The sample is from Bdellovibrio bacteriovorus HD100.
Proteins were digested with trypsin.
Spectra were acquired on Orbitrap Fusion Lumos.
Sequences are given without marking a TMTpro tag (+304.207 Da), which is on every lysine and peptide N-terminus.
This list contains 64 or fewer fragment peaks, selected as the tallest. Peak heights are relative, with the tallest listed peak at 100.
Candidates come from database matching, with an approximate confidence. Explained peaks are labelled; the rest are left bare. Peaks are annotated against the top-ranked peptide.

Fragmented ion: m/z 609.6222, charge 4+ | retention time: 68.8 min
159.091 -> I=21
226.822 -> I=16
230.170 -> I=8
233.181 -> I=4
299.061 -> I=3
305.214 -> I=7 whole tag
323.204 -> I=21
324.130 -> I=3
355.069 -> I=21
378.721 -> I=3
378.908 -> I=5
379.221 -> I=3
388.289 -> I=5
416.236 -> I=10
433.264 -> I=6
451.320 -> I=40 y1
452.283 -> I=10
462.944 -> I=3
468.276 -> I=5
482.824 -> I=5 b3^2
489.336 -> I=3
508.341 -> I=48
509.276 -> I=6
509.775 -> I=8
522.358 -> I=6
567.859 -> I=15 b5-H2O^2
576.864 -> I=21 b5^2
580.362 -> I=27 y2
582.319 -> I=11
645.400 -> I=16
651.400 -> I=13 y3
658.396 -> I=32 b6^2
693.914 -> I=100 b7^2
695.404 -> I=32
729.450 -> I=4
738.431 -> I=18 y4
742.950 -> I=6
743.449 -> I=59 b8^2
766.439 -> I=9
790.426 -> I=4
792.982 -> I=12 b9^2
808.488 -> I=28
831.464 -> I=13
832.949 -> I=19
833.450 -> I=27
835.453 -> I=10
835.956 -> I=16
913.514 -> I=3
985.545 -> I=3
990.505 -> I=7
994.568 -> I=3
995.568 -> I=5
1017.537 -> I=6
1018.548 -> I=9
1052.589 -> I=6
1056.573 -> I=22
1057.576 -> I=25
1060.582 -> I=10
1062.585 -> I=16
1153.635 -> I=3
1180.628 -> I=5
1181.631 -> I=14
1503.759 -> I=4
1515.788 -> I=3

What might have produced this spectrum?
KVQSTYAVVLSAEK, secure
Further peaks fit a co-eluting peptide: YGGLLWGEHGK [z=3] - 508.341 is y2, 582.319 is b3, 645.400 is y3, 695.404 is b4, 808.488 is b5, 831.464 is y5, 994.568 is b6, 1017.537 is y6, 1180.628 is b8